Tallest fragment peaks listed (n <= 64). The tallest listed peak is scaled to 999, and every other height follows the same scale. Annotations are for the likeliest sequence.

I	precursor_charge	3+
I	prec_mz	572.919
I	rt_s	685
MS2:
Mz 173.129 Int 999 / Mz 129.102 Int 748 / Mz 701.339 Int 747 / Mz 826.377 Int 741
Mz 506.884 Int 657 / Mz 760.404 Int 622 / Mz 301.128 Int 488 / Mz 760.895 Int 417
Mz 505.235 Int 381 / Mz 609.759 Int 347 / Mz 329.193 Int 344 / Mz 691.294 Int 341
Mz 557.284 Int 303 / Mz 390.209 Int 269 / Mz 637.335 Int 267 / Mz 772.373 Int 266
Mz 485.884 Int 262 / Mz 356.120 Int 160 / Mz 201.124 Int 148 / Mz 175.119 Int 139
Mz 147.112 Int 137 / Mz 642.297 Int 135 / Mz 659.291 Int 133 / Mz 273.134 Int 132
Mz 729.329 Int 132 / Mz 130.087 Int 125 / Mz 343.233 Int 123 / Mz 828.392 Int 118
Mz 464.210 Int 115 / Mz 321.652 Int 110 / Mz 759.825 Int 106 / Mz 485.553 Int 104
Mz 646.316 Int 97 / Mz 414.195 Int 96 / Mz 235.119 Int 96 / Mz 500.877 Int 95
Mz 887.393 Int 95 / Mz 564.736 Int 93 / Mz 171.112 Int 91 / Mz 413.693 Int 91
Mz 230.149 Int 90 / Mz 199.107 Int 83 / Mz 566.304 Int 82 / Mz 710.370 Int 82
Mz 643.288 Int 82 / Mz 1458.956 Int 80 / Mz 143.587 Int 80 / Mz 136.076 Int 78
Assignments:
imm(Y) 136.076
a2 171.112
y1 175.119
b2 199.107
y6(2+) 321.652
y4 390.209
y8(2+) 413.693
y8(2+) iso1 414.195
y9(2+) 464.210
y5 505.235
y14(3+) 506.884
y12(2+) 609.759
y6 642.297
b6 643.288
y13-64(2+) 659.291
y13(2+) 691.294
y7 729.329
y14(2+) 759.825
y8 826.377
Peptide call: TPHYGSM[Oxidation]TPSHDAGSR [0.99]
Chemical formula: C70H105N23O26S; Monoisotopic mass: 1715.7322 Da; Stretches of unproven order: T1-P2, G5-S6, A13-S15

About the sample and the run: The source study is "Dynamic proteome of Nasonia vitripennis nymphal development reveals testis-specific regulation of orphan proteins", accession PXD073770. Sample source (organism): Nasonia vitripennis. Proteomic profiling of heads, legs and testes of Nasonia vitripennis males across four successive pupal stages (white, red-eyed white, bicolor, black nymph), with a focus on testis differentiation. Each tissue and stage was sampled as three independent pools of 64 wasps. Peptides were generated by digestion with trypsin. These spectra were measured on Q Exactive HF.